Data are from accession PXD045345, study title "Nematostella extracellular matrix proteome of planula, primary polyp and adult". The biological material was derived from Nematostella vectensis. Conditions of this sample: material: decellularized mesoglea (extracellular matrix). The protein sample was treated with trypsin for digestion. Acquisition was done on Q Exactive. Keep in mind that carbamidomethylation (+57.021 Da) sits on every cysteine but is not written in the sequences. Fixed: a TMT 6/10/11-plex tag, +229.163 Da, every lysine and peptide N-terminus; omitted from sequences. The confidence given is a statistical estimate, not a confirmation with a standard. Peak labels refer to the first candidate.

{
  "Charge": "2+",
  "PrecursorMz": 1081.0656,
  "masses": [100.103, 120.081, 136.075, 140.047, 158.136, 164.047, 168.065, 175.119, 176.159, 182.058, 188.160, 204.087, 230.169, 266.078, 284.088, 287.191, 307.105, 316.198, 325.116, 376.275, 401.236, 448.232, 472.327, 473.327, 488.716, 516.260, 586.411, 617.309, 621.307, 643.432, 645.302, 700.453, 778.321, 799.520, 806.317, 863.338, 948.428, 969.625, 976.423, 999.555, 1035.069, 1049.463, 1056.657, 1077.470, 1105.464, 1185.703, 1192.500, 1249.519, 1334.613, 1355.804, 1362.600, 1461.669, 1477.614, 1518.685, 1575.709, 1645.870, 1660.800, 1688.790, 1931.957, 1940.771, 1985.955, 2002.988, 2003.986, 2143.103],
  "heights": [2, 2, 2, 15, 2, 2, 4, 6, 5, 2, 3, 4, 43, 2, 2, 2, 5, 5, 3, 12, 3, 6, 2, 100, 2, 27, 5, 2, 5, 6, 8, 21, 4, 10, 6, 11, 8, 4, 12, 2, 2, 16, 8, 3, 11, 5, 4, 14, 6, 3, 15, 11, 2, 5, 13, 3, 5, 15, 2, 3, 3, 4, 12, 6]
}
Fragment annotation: none
Proposed sequence: no reliable match
Observed mass: 2160.117 Da